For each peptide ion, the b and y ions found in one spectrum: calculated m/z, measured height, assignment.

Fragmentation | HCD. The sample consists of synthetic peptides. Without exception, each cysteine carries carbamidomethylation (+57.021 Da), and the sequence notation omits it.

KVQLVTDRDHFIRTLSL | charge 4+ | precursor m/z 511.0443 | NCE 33
[
110.071  163 <imm. H>
132.102  1000 <y1>
219.134  315 <y2>
228.171  111 <b2>
356.229  117 <b3>
398.219  54 <b10^3+>
419.907  14 <y10^3+>
425.263  13 <y7^2+>
447.242  17 <b11^3+>
469.313  199 <b4>
470.782  19 <b8^2+>
493.793  32 <y8^2+>
528.296  143 <b9^2+>
536.970  53 <b13^3+>
562.649  28 <y14^3+>
568.382  27 <b5>
570.653  97 <b14^3+>
589.367  184 <y5>
596.825  267 <b10^2+>
605.336  31 <y15^3+>
608.348  207 <b15^3+>
629.357  98 <y10^2+>
637.358  396 <b16^3+>
638.358  151 <y16^3+>
670.359  40 <b11^2+>
686.870  109 <y11^2+>
702.451  216 <y6>
737.394  476 <y12^2+>
784.456  55 <b7>
786.928  212 <y13^2+>
843.470  203 <y14^2+>
849.519  81 <y7>
907.500  36 <y15^2+>
986.578  22 <y8>
1055.584  18 <b9>
]

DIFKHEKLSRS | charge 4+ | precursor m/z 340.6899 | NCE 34
[
106.050  30 <y1>
229.118  32 <b2>
231.637  19 <y4^2+>
262.151  128 <y2>
286.159  58 <y7^3+>
295.685  44 <y5^2+>
328.858  22 <y8^3+>
349.183  550 <y3>
360.206  37 <y6^2+>
377.880  353 <y9^3+>
415.575  8 <y10^3+>
418.903  55 <b10^3+>
428.735  1000 <y7^2+>
462.267  580 <y4>
492.783  300 <y8^2+>
506.285  6 <b8^2+>
566.317  131 <y9^2+>
590.362  256 <y5>
719.405  308 <y6>
856.464  93 <y7>
]

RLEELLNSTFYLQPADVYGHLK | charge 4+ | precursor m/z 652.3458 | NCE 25
[
147.113  132 <y1>
377.727  96 <b6^2+>
478.264  265 <b8^2+>
500.267  381 <y9^2+>
528.278  228 <b4>
551.287  86 <y14^3+>
564.296  105 <y10^2+>
617.341  199 <y5>
620.838  195 <y11^2+>
641.362  1000 <b5>
702.370  346 <y12^2+>
740.396  90 <b12^2+>
754.446  681 <b6>
775.904  542 <y13^2+>
826.428  313 <y14^2+>
831.436  234 <y7>
868.489  249 <b7>
869.944  318 <y15^2+>
926.965  291 <y16^2+>
999.526  943 <y9>
1056.568  147 <b9>
1127.584  115 <y10>
]

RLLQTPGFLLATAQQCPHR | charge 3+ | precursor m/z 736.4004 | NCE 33
[
175.119  499 <y1>
383.732  57 <b7^2+>
409.231  413 <y3>
448.711  59 <y7^2+>
457.266  221 <b8^2+>
499.235  139 <y8^2+>
511.335  144 <b4>
513.808  254 <b9^2+>
569.261  260 <y4>
591.296  51 <y10^2+>
605.869  69 <b11^2+>
612.383  251 <b5>
697.320  396 <y5>
766.457  428 <b7>
825.378  459 <y6>
896.416  431 <y7>
913.525  785 <b8>
969.504  63 <y17^2+>
997.463  773 <y8>
1026.609  1000 <b9>
1068.500  550 <y9>
1139.693  81 <b10>
1181.584  262 <y10>
1210.731  82 <b11>
]

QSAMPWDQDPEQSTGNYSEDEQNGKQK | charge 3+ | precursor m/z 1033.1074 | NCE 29
[
147.113  43 <y1>
216.098  439 <b2>
275.171  61 <y2>
287.135  1000 <b3>
418.175  278 <b4>
460.288  138 <y4>
473.733  28 <y8^2+>
574.331  122 <y5>
581.770  92 <y10^2+>
663.302  57 <y11^2+>
702.389  67 <y6>
748.834  29 <y13^2+>
799.358  70 <y14^2+>
831.432  164 <y7>
842.874  75 <y15^2+>
906.903  57 <y16^2+>
946.459  119 <y8>
1019.951  353 <y18^2+>
1059.420  47 <b9>
1075.501  68 <y9>
1077.464  75 <y19^2+>
1141.494  54 <y20^2+>
1162.533  244 <y10>
1199.007  89 <y21^2+>
1325.597  72 <y11>
1340.573  439 <y23^2+>
1496.661  83 <y13>
1597.709  46 <y14>
]

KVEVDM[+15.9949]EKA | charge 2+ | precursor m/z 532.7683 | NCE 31
[
218.150  355 <y2>
228.171  265 <b2>
357.213  209 <b3>
494.228  254 <y4>
571.309  171 <b5>
609.255  201 <y5>
708.323  228 <y6>
837.366  1000 <y7>
847.387  397 <b7>
936.434  737 <y8>
]

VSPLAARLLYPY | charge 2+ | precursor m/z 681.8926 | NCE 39
[
182.081  26 <y1>
187.108  36 <b2>
279.134  1000 <y2>
284.160  6 <b3>
348.214  3 <b7^2+>
397.245  7 <b4>
404.756  2 <b8^2+>
442.197  67 <y3>
461.298  1 <b9^2+>
468.282  13 <b5>
539.319  8 <b6>
695.420  66 <b7>
808.504  53 <b8>
824.466  18 <y6>
895.504  65 <y7>
921.588  117 <b9>
966.541  192 <y8>
1079.625  82 <y9>
1084.651  99 <b10>
1176.678  81 <y10>
1263.710  14 <y11>
]

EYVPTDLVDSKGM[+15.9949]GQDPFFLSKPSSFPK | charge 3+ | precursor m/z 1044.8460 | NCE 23
[
244.166  79 <y2>
293.113  638 <b2>
392.182  150 <b3>
569.319  39 <y10^2+>
662.351  118 <y6>
691.379  253 <y12^2+>
841.433  46 <y15^2+>
877.478  90 <y8>
943.461  40 <y17^2+>
990.562  50 <y9>
1007.509  31 <y18^2+>
1051.025  49 <y19^2+>
1108.538  94 <y20^2+>
1158.073  44 <y21^2+>
1272.128  35 <y23^2+>
1371.178  323 <y25^2+>
1371.652  1000 <b25^2+>
1381.751  120 <y12>
]

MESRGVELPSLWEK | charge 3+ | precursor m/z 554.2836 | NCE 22
[
147.113  24 <y1>
261.090  98 <b2>
276.155  8 <y2>
330.660  30 <b6^2+>
380.205  922 <y6^2+>
395.182  247 <b7^2+>
436.747  113 <y7^2+>
451.724  365 <b8^2+>
462.235  37 <y3>
500.250  35 <b9^2+>
543.766  27 <b10^2+>
575.319  35 <y4>
660.313  51 <b6>
662.351  109 <y5>
700.880  298 <y12^2+>
759.404  1000 <y6>
765.402  320 <y13^2+>
789.356  497 <b7>
872.488  65 <y7>
902.440  445 <b8>
1001.530  36 <y8>
]

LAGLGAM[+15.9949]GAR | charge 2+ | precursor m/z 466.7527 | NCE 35
[
175.119  294 <y1>
185.128  616 <b2>
242.150  724 <b3>
246.156  17 <y2>
261.129  36 <y5^2+>
289.639  35 <y6^2+>
303.178  113 <y3>
346.181  120 <y7^2+>
374.692  19 <y8^2+>
450.213  140 <y4>
521.250  145 <y5>
578.271  1000 <y6>
691.356  96 <y7>
748.377  672 <y8>
819.414  333 <y9>
]

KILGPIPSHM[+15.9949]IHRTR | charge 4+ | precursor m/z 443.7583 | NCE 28
[
175.119  37 <y1>
242.186  9 <b2>
255.176  24 <b5^2+>
322.840  19 <y7^3+>
384.201  360 <y9^3+>
412.292  293 <b4>
415.227  24 <y6^2+>
421.896  9 <y10^3+>
454.247  32 <y11^3+>
473.254  48 <y12^3+>
483.756  66 <y7^2+>
509.345  185 <b5>
510.949  41 <y13^3+>
527.272  146 <y8^2+>
575.799  1000 <y9^2+>
622.429  93 <b6>
632.341  30 <y10^2+>
680.867  22 <y11^2+>
709.378  84 <y12^2+>
765.920  8 <y13^2+>
]

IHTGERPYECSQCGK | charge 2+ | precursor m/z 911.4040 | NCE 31
[
147.113  74 <y1>
204.134  279 <y2>
251.150  957 <b2>
352.198  228 <b3>
364.165  825 <y3>
492.223  63 <y4>
538.262  64 <b5>
579.255  177 <y5>
665.796  103 <b11^2+>
694.363  265 <b6>
729.825  237 <b12^2+>
739.286  305 <y6>
786.333  596 <y13^2+>
809.840  239 <b13^2+>
838.351  318 <b14^2+>
854.862  1000 <y14^2+>
868.329  97 <y7>
954.479  126 <b8>
1083.522  354 <b9>
1128.445  273 <y9>
1243.552  100 <b10>
1284.546  136 <y10>
1330.584  151 <b11>
1458.643  382 <b12>
1470.610  249 <y12>
1571.658  526 <y13>
1618.674  66 <b13>
]

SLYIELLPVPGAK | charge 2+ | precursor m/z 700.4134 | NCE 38
[
147.113  20 <y1>
201.123  177 <b2>
218.150  35 <y2>
275.171  49 <y3>
284.676  4 <y6^2+>
364.187  147 <b3>
372.224  1000 <y4>
471.293  22 <y5>
477.271  20 <b4>
568.345  269 <y6>
606.313  20 <b5>
681.429  92 <y7>
719.397  6 <b6>
794.513  49 <y8>
923.556  73 <y9>
1036.640  32 <y10>
1199.703  6 <y11>
]

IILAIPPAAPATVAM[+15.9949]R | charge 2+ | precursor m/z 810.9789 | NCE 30
[
175.119  14 <y1>
227.175  125 <b2>
340.259  221 <b3>
411.297  690 <b4>
500.766  47 <y10^2+>
524.381  76 <b5>
549.292  865 <y11^2+>
761.397  54 <y7>
832.435  15 <y8>
903.472  18 <y9>
1000.524  70 <y10>
1097.577  1000 <y11>
1210.661  30 <y12>
1281.698  17 <y13>
]